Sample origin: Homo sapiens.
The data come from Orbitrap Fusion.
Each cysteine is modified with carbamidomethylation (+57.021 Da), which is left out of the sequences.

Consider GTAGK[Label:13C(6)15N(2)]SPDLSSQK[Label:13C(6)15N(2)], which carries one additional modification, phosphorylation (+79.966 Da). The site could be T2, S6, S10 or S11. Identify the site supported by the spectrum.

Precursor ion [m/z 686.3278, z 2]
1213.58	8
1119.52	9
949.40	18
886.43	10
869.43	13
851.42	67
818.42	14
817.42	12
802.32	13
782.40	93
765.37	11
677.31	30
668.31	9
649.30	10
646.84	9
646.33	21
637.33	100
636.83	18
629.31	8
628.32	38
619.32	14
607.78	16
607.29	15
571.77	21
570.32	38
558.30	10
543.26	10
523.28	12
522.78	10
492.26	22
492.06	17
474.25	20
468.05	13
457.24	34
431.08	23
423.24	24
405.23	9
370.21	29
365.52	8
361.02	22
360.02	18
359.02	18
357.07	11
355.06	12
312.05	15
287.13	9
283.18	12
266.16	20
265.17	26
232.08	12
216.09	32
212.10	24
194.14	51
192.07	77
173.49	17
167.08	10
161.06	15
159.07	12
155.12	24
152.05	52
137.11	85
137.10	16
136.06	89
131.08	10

Compatible with b5 at 423.24, y10++ at 571.77 and y8 at 949.40: S6. Not compatible: T2. S6 fits y4 at 457.24, y5 at 570.32 and y7 at 782.40; the alternative, S10, fails to. S6, not S11, is consistent with y4 at 457.24, y5 at 570.32 and y7 at 782.40. The site is S6, that is, GTAGK[Label:13C(6)15N(2)]S[Phospho]PDLSSQK[Label:13C(6)15N(2)].

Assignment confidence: confident, 99%
Fragment assignments: 155.12 -> y1 +K[Label:13C(6)15N(2)]; 283.18 -> y2 +Q; 370.21 -> y3 +S; 457.24 -> y4 +S; 570.32 -> y5 +L; 782.40 -> y7 +PD; 949.40 -> y8 +S[Phospho]; 543.26 -> y9++ +K[Label:13C(6)15N(2)]; 571.77 -> y10++ +G; 1213.58 -> y11 +A; 607.29 -> y11++; 159.07 -> b2 +GT; 287.13 -> b4 +AG; 423.24 -> b5 +K[Label:13C(6)15N(2)]; 802.32 -> b8 +S[Phospho]PD; 137.11 -> y1-H2O; 265.17 -> y2-H2O; 266.16 -> y2-NH3; 765.37 -> y7-NH3; 851.42 -> y8-H3PO4; 522.78 -> y10-H3PO4++; 558.30 -> y11-H3PO4++; 649.30 -> y12-NH3++; 212.10 -> b3-H2O; 405.23 -> b5-H2O; 492.26 -> b6-H3PO4; 817.42 -> b9-H3PO4; 131.08 -> a2; 637.33 -> precursor-H3PO4++; 677.31 -> precursor-H2O++; 194.14 -> internal-GK[Label:13C(6)15N(2)]; 523.28 -> y10-H3PO4++ 13C; 607.78 -> y11++ 13C